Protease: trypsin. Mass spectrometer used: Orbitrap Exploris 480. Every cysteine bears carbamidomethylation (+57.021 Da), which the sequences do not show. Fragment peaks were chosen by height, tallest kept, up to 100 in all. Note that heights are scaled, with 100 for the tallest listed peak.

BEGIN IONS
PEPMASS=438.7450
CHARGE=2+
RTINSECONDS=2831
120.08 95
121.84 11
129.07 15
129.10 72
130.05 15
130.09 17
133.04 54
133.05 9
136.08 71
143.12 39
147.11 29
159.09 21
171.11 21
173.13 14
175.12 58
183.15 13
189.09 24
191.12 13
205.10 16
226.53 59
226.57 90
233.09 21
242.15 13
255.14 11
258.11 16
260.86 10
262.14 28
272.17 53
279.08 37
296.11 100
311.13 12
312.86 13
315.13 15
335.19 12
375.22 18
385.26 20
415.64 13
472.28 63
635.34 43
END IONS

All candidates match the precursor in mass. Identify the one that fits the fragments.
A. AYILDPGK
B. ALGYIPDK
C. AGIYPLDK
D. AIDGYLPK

It is C, AGIYPLDK. Matched b and y ion counts: 1 for A, 5 for B, 7 for C and 1 for D.

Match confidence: 99%
Annotated peaks: 129.10 is y1-H2O; 136.08 is Imm-Y; 472.28 is y4; 635.34 is y5; 147.11 is y1; 262.14 is y2; 375.22 is y3; 130.09 is y1-NH3; 129.07 is b2; 242.15 is b3